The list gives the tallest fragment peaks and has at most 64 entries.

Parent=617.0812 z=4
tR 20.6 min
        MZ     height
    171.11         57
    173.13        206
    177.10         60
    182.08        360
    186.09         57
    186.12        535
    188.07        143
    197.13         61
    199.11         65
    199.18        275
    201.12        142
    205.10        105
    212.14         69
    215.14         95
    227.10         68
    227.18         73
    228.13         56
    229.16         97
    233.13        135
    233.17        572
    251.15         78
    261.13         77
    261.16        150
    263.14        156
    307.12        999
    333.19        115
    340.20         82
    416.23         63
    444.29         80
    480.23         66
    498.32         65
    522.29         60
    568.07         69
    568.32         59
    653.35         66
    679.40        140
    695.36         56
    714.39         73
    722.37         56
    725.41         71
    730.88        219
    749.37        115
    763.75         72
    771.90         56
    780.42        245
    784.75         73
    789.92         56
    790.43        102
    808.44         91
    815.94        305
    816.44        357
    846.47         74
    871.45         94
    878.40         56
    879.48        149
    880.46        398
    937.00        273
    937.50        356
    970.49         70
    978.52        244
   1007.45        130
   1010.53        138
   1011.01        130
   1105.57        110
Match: IFGKM[Oxidation]IEAVARQPEAEGRVGKY (confidence 0.99)
Backbone bonds with an ion: 14 of 21; Protein: ATP synthase subunit c (atpE, A0A0K2GHY7); Protein positions: 18-39; Order not fixed by the main ion series: G3-K4, R11-Q12, P13-E14, G17-K21
Assigned peaks: 182.08 = y(1) | 679.40 = y(6) | 340.20 = y(6)++ | 808.44 = y(7) | 879.48 = y(8) | 1105.57 = y(10) | 695.36 = y(12)++ | 730.88 = y(13)++ | 780.42 = y(14)++ | 815.94 = y(15)++ | 880.46 = y(16)++ | 937.00 = y(17)++ | 1010.53 = y(18)++ | 784.75 = y(21)+++ | 261.16 = b(2) | 790.43 = y(7)-H2O | 722.37 = y(13)-NH3++ | 771.90 = y(14)-NH3++ | 871.45 = y(16)-H2O++ | 978.52 = y(18)-CH4SO++ | 233.17 = a(2) | 333.19 = int. FGK | 480.23 = int. FGKM[Oxidation] | 816.44 = y(15)++ 13C | 937.50 = y(17)++ 13C

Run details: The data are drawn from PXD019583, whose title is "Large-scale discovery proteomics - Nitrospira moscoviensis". The sample was taken from Nitrospira moscoviensis. Sample conditions: strain: M-1; genome: NZ_CP011801.1; material: cells; medium: NOB mineral salts medium with nitrite; setting: membrane bioreactor, steady state; extract: membrane protein fraction (DDM solubilised). Digested with chymotrypsin. Acquisition instrument: Q Exactive.